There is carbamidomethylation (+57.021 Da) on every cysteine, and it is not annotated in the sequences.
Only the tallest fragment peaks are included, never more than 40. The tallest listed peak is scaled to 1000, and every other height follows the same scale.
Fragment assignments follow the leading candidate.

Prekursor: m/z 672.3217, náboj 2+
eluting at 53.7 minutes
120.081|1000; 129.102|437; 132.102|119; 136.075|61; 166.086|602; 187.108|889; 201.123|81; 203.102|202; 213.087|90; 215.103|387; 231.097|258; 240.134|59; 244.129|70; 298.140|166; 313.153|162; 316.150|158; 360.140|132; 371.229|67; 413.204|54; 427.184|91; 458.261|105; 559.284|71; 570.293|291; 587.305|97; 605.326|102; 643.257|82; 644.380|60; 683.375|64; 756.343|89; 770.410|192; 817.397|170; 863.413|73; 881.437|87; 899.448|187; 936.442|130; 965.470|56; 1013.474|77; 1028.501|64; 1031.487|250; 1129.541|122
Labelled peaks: 166.086 y_1 +F; 313.153 y_2 +F; 570.293 y_4 +KE; 683.375 y_5 +I; 770.410 y_6 +S; 899.448 y_7 +E; 1028.501 y_8 +E; 1129.541 y_9 +T; 215.103 b_2 +DV; 316.150 b_3 +T; 1031.487 b_9; 881.437 y_7-H2O; 298.140 b_3-H2O; 427.184 b_4-H2O; 643.257 b_6-H2O; 756.343 b_7-H2O; 1013.474 b_9-H2O; 187.108 a_2; 201.123 internal VT; 203.102 internal TE-CO; 213.087 internal TE-H2O; 231.097 internal TE; 360.140 internal TEE; 371.229 internal IKE; 458.261 internal ESIK; 120.081 Imm-F
Suggested sequence: DVTEESIKEFF, 99%
Modifications: none
Chemical formula: C61H90N12O22
Error: -0.3 ppm
Bonds covered: 8 of 10
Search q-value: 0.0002
Measured neutral mass: 1342.629 Da
Order taken from the database: D1-V2, K8-E9

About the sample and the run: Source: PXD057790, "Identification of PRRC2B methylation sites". The sample was sourced from Homo sapiens. Sample conditions: strain: HEK 293T; extract: chymotrypsin digest. The digest was prepared with chymotrypsin. Instrument = Q Exactive; fragmentation = HCD.